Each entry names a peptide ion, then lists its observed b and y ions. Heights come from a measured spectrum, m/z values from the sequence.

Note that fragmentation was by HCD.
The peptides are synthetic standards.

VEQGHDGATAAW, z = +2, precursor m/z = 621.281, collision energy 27
"205.097","999" (y1)
"229.118","78" (b2)
"276.134","508" (y2)
"347.171","27" (y3)
"357.177","15" (b3)
"397.675","11" (b8++)
"414.198","3" (b4)
"448.199","127" (b9++)
"483.717","151" (b10++)
"507.225","6" (y10++)
"519.236","46" (b11++)
"551.257","44" (b5)
"571.747","5" (y11++)
"576.278","2" (y6)
"666.284","65" (b6)
"691.305","5" (y7)
"723.306","33" (b7)
"794.343","172" (b8)
"828.363","5" (y8)
"885.385","28" (y9)
"895.390","169" (b9)
"966.428","430" (b10)
"1013.444","34" (y10)
"1037.465","820" (b11)
"1142.486","11" (y11)

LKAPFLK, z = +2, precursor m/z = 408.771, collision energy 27
"147.113","125" (y1)
"242.186","174" (b2)
"252.663","5" (y4++)
"260.197","110" (y2)
"279.176","4" (b5++)
"313.223","78" (b3)
"352.229","283" (y6++)
"407.265","65" (y3)
"410.276","2" (b4)
"504.318","328" (y4)
"557.345","156" (b5)
"575.355","999" (y5)
"670.429","20" (b6)
"703.450","230" (y6)

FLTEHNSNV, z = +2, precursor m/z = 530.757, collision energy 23
"118.086","114" (y1)
"232.129","68" (y2)
"261.160","411" (b2)
"362.207","41" (b3)
"457.222","40" (y8++)
"472.217","246" (b8++)
"570.263","52" (y5)
"699.306","46" (y6)
"742.352","35" (b6)
"800.353","999" (y7)
"829.384","153" (b7)
"913.437","74" (y8)
"943.427","278" (b8)

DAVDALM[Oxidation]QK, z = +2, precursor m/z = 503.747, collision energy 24
"147.113","20" (y1)
"187.071","457" (b2)
"275.171","40" (y2)
"286.140","215" (b3)
"303.668","7" (y5++)
"361.181","11" (y6++)
"401.167","61" (b4)
"410.715","288" (y7++)
"422.207","117" (y3)
"446.234","13" (y8++)
"472.204","38" (b5)
"535.291","153" (y4)
"585.288","23" (b6)
"606.328","240" (y5)
"721.355","999" (y6)
"732.323","6" (b7)
"820.423","307" (y7)
"860.382","7" (b8)

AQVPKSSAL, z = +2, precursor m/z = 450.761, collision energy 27
"132.102","82" (y1)
"200.103","999" (b2)
"203.139","23" (y2)
"290.171","3" (y3)
"299.171","137" (b3)
"301.679","29" (y6++)
"351.213","14" (y7++)
"377.203","13" (y4)
"385.214","2" (b8++)
"396.224","1" (b4)
"415.243","6" (y8++)
"505.298","51" (y5)
"524.319","3" (b5)
"602.351","989" (y6)
"611.351","4" (b6)
"698.383","20" (b7)
"701.419","490" (y7)
"769.420","53" (b8)
"829.478","1" (y8)

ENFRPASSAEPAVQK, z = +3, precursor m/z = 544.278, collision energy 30
"147.113","122" (y1)
"244.093","124" (b2)
"271.668","313" (y5++)
"275.171","211" (y2)
"374.240","108" (y3)
"415.224","21" (y8++)
"445.277","100" (y4)
"542.330","999" (y5)
"547.262","59" (b4)
"671.372","111" (y6)
"694.370","174" (y13++)
"715.352","64" (b6)
"742.409","101" (y7)
"802.384","58" (b7)
"829.441","52" (y8)
"889.416","83" (b8)
"960.453","113" (b9)
"1089.496","31" (b10)

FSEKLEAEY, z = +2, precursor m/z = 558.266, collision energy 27
"182.081","999" (y1)
"235.108","160" (b2)
"311.124","70" (y2)
"364.150","48" (b3)
"367.690","19" (b6++)
"382.161","34" (y3)
"403.208","73" (b7++)
"467.729","100" (b8++)
"492.245","45" (b4)
"511.203","13" (y4)
"605.329","86" (b5)
"624.288","17" (y5)
"734.372","225" (b6)
"752.383","70" (y6)
"805.409","426" (b7)
"881.425","237" (y7)
"934.452","527" (b8)
"968.457","236" (y8)

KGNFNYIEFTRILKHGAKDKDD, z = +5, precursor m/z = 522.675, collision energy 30
"134.045","235" (y1)
"186.124","43" (b2)
"249.072","81" (y2)
"300.167","75" (b3)
"374.677","19" (y7++)
"377.167","25" (y3)
"443.207","215" (y8++)
"447.235","121" (b4)
"548.634","163" (y14+++)
"561.278","158" (b5)
"591.648","999" (y15+++)
"621.341","31" (b15+++)
"629.343","355" (y16+++)
"640.348","40" (b16+++)
"683.697","85" (y17+++)
"724.341","174" (b6)
"748.347","85" (y7)
"886.968","43" (y15++)

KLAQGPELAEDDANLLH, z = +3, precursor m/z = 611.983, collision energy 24
"156.077","324" (y1)
"242.186","63" (b2)
"269.161","273" (y2)
"284.166","10" (y5++)
"298.182","41" (b6++)
"313.223","142" (b3)
"341.680","42" (y6++)
"362.703","237" (b7++)
"382.245","210" (y3)
"399.193","92" (y7++)
"419.245","477" (b8++)
"441.282","222" (b4)
"454.764","355" (b9++)
"463.714","170" (y8++)
"496.288","376" (y4)
"498.303","130" (b5)
"499.233","231" (y9++)
"519.285","214" (b10++)
"555.775","86" (y10++)
"567.325","406" (y5)
"576.798","97" (b11++)
"595.356","12" (b6)
"634.312","102" (b12++)
"668.823","33" (y12++)
"669.830","46" (b13++)
"682.352","434" (y6)
"697.333","79" (y13++)
"724.399","922" (b7)
"726.852","19" (b14++)
"761.363","22" (y14++)
"783.394","33" (b15++)
"797.379","999" (y7)
"837.483","828" (b8)
"853.423","6" (y16++)
"926.421","711" (y8)
"997.458","298" (y9)
"1037.563","79" (b10)
"1110.543","28" (y10)
"1152.589","8" (b11)
"1239.585","4" (y11)

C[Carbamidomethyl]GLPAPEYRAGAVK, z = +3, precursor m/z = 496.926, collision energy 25
"147.113","29" (y1)
"218.059","203" (b2)
"246.181","7" (y2)
"331.143","281" (b3)
"382.724","30" (y7++)
"445.277","3" (y5)
"447.246","3" (y8++)
"495.772","297" (y9++)
"499.233","8" (b5)
"531.291","73" (y10++)
"579.817","999" (y11++)
"636.359","73" (y12++)
"664.870","45" (y13++)
"671.832","4" (b13++)
"764.441","10" (y7)
"893.484","4" (y8)
"990.537","73" (y9)
"1061.574","9" (y10)